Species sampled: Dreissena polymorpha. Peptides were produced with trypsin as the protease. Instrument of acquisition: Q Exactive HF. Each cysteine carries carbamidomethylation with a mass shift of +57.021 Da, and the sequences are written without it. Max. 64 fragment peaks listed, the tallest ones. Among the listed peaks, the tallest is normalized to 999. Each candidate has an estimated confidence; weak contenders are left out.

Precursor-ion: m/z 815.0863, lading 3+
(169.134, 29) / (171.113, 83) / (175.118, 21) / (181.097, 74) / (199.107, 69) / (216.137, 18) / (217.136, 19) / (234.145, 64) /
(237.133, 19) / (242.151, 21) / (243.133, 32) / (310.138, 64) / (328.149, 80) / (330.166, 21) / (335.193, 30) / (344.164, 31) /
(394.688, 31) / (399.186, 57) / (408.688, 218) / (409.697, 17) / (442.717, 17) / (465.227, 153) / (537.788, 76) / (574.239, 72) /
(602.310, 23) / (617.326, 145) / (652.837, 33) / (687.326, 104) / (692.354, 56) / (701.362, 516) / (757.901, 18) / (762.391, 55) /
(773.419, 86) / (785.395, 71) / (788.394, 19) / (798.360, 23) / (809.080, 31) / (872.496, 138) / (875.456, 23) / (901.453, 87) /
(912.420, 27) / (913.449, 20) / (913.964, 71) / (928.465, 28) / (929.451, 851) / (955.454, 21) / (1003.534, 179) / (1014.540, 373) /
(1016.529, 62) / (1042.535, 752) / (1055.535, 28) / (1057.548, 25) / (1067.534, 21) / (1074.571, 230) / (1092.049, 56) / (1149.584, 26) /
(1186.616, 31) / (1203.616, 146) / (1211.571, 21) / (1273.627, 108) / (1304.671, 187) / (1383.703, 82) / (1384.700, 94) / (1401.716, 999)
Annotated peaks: 171.11 internal-PT-CO, 181.10 internal-PT-H2O, 199.11 internal-PT, 216.14 y_2-H2O, 234.15 y_2, 242.15 internal-QL, 243.13 internal-LE, 310.14 internal-PTE-H2O, 328.15 internal-PTE, 335.19 y_3, 344.16 b_5++, 399.19 internal-PTEA, 408.69 b_6++, 465.23 b_7++, 537.79 y_10++, 574.24 b_4, 602.31 y_11++, 617.33 y_6, 652.84 y_12++, 687.33 b_5, 692.35 y_13-H2O++, 701.36 y_13++, 757.90 y_14++, 773.42 y_7, 798.36 b_6-H2O, 809.08 precursor-H2O+++, 872.50 y_8, 901.45 a_7, 912.42 b_7-NH3, 913.96 b_15++, 929.45 b_7, 1003.53 y_9, 1014.54 a_8, 1042.54 b_8, 1055.54 y_19-NH3++, 1057.55 y_10-NH3, 1074.57 y_10, 1203.62 y_11, 1304.67 y_12, 1383.70 y_13-H2O, 1384.70 y_13-NH3, 1401.72 y_13
Call: CREQLELIPTEAMVRPGQTSK
Confidence: 99%
Modifications: only the fixed ones
Chemical formula: C102H175N31O34S2
Matched intensity: 90%
Cleavages seen: 14 of 20
Precursor neutral mass: 2442.237 Da